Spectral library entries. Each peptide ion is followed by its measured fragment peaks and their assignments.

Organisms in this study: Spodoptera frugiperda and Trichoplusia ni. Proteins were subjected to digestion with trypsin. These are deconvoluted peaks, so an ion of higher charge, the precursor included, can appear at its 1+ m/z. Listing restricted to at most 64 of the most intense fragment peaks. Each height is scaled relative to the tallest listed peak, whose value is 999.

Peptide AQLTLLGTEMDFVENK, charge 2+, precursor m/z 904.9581
120.081 37 F immonium
129.102 60 y1-H2O
147.113 22 y1
183.077 130 b2-NH3
187.145 47 internal-LT-CO
197.128 55 internal-LT-H2O
200.103 663 b2
215.139 156 internal-LT
226.120 40
242.150 45 internal-QL
255.171 55
261.156 179 y2
268.165 112
270.110 38 internal-GTE-H2O
288.120 22 internal-GTE
310.213 158 internal-LTL-H2O
313.187 232 b3
325.187 66
326.171 22
328.221 71 internal-LTL
369.214 29
372.188 123 y3-H2O
379.199 46
381.251 90
390.199 114 y3
394.144 44 internal-MDF
396.224 334 b4-H2O
399.262 22
411.262 23
414.235 165 b4
439.259 40
464.285 75
481.315 37
482.297 69
489.267 160 y4
492.285 19
499.325 54 a5
509.307 158 b5-H2O
527.318 99 b5
534.191 53
552.243 19
622.392 23 b6-H2O
636.338 172 y5
647.275 37
681.259 61
751.359 125 y6
762.314 45
780.325 64
875.395 43
882.400 148 y7
893.410 32
993.431 20 y8-H2O
1011.439 95 y8
1012.460 39
1112.494 163 y9
1151.515 69 y10-H2O
1152.497 92 y10-NH3
1169.516 999 y10
1264.582 101 y11-H2O
1282.596 595 y11
1395.687 191 y12
1478.727 38 y13-H2O
1496.728 232 y13
1609.801 88 y14
Probability correct: 0.99

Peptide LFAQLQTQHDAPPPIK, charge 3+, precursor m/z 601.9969
120.081 398 F immonium
129.102 46 y1-H2O
130.086 38 y1-NH3
136.076 37
147.113 116 y1
172.574 24
183.076 26
191.118 44
193.669 28
200.103 207 internal-AQ
201.123 29
207.113 38
211.144 35 internal-PI
227.951 22
233.165 779 a2
235.109 38
242.149 40 internal-QL
244.311 28
249.156 26
258.109 30
261.160 303 b2
263.105 40
276.387 22
313.189 42 internal-AQL
329.148 44
330.179 37
357.251 53 y3
385.745 29
407.205 38
437.744 41 y8 2+
454.303 140 y4
485.783 211
551.357 455 y5
607.321 35 y11-H2O 2+
607.816 168 y11-NH3 2+
616.327 93 y11 2+
622.393 165 y6
663.867 34 y12-H2O 2+
664.361 50 y12-NH3 2+
727.895 43 y13-H2O 2+
736.901 96 y13 2+
737.408 117 y13 2+ isotope
760.417 92
763.908 34 y14-NH3 2+
828.467 48
874.477 205 y8
905.418 44
922.441 105
970.559 95
993.482 136
1002.527 50 y9
1103.578 276 y10
1177.836 31
1231.648 120 y11
1344.735 341 y12
1455.765 252 y13-NH3
1508.775 76
1543.825 999 y14
1690.899 363 y15
Probability correct: 0.99

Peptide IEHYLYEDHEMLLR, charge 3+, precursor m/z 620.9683
120.081 95
129.102 71
136.076 136 Y immonium
147.112 65
169.135 23
175.119 105 y1
187.144 59
198.059 92
215.139 125 a2
233.165 29
243.135 27 b2
249.097 75 internal-EH-H2O
249.161 74 internal-YL-CO
267.109 108 internal-EH
273.135 88 internal-HY-CO
277.155 23 internal-YL
278.113 27
279.083 32
295.103 28
301.130 117 internal-HY
375.699 33
380.192 125 b3
418.229 27
430.175 31 internal-EHY
440.217 32 internal-YLY
457.233 33 y7 2+
474.193 30
512.746 24 y8-H2O 2+
532.328 186 y4
543.259 77 b4
544.234 25
582.263 290
589.219 23
600.274 284
656.338 31 b5
661.374 295 y5
665.292 28 b10 2+
710.374 29
735.331 544
768.404 90
796.397 87
798.429 280 y6
800.423 70
800.907 64
819.406 26 b6
821.353 69
850.372 192
852.391 66
874.900 33
879.430 91
888.467 36
897.448 33
913.456 86 y7
963.483 247
1042.508 60 y8
1064.480 105
1065.497 140
1205.563 576 y9
1318.643 319 y10
1481.693 24
1481.709 381 y11
1600.765 156 y12-H2O
1618.772 999 y12
1729.814 135 y13-H2O
Probability correct: 0.99

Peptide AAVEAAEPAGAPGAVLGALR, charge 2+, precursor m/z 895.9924
147.413 21
175.120 26 y1
197.130 15
201.087 24 internal-EA
223.108 118
229.119 19 internal-VE
242.151 26 b3
251.103 133
272.125 45 internal-EAA
297.157 21 internal-PAGA
300.157 29 internal-AVE
325.152 16
343.159 38
371.194 56 b4
380.145 101
397.210 26
398.167 41
414.191 33
416.261 14 y4
442.228 50 b5
468.245 28
475.227 43
485.273 15 a6
497.240 18
513.268 56 b6
543.246 30
571.277 15
588.312 19
611.328 18
642.313 22 b7
689.360 76
802.442 84
853.525 199 y9
901.510 61
924.563 22 y10
981.588 81 y11
1052.621 51 y12
1086.591 123
1131.639 13
1149.675 999 y13
1201.612 39
1278.714 128 y14
1280.693 26
1281.656 20
1298.668 522
1349.763 51 y15
1420.789 47 y16
Probability correct: 0.99

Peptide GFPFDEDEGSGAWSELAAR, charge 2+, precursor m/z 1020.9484
120.081 38 F immonium
121.525 24
127.284 23
129.402 27
129.470 25
175.119 164 y1
177.102 77 a2
212.930 37
217.134 373 internal-FP-CO
228.129 35
239.033 46
245.130 133 internal-FP
246.156 63 y2
266.157 39
317.192 121 y3
360.156 373 internal-PFD
430.279 162 y4
446.176 37
489.201 148 internal-PFDE
604.226 196 internal-PFDED
646.354 201 y6
733.286 47
832.437 234 y7
903.469 67 y8
918.906 181 y17 2+
960.486 385 y9
961.512 44
1047.525 272 y10
1104.545 999 y11
1215.575 81 y12-H2O
1216.597 44
1233.584 559 y12
1348.617 579 y13
1386.754 41
1459.618 61
1477.660 407 y14
1592.689 499 y15
1739.732 267 y16
1989.546 143
Probability correct: 0.99